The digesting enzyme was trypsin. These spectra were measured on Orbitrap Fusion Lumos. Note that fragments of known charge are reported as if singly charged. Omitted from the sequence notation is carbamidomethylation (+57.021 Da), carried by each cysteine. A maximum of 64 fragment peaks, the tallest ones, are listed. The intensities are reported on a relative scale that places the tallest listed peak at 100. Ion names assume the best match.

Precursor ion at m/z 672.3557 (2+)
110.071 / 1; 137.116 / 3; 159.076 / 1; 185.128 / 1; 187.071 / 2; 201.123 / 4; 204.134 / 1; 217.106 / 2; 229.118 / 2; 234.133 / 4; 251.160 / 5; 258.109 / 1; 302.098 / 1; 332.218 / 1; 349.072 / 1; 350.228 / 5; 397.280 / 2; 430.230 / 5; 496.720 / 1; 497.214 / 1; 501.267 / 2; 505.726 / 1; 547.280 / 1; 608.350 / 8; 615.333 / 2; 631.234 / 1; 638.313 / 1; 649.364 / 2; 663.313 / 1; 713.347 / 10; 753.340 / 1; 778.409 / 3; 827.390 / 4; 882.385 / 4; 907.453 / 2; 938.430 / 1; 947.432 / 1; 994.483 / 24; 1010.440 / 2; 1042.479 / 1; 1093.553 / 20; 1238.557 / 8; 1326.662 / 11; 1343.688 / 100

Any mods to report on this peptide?
Yes, list a heavy SILAC label on K2 and a heavy SILAC label on R11.

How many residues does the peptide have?
It has 11 residues.

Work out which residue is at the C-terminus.
Residue: arginine (R).

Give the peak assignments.
185.13 [y1 +R[Label:13C(6)15N(4)]]; 397.28 [y3 +VL]; 649.36 [y5 +HD]; 778.41 [y6 +E]; 907.45 [y7 +E]; 994.48 [y8 +S]; 1093.55 [y9 +V]; 547.28 [y9^2]; 615.33 [y10^2 +K[Label:13C(6)15N(2)]]; 251.16 [b2 +NK[Label:13C(6)15N(2)]]; 350.23 [b3 +V]; 947.43 [b8]; 234.13 [b2-17]; 332.22 [b3-18]; 110.07 [imm(H)]

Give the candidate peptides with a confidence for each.
1) NK[Label:13C(6)15N(2)]VSEEHDVLR[Label:13C(6)15N(4)] [0.99]

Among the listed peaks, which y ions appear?
y1, y3, y5, y6, y7, y8, y9 and y10.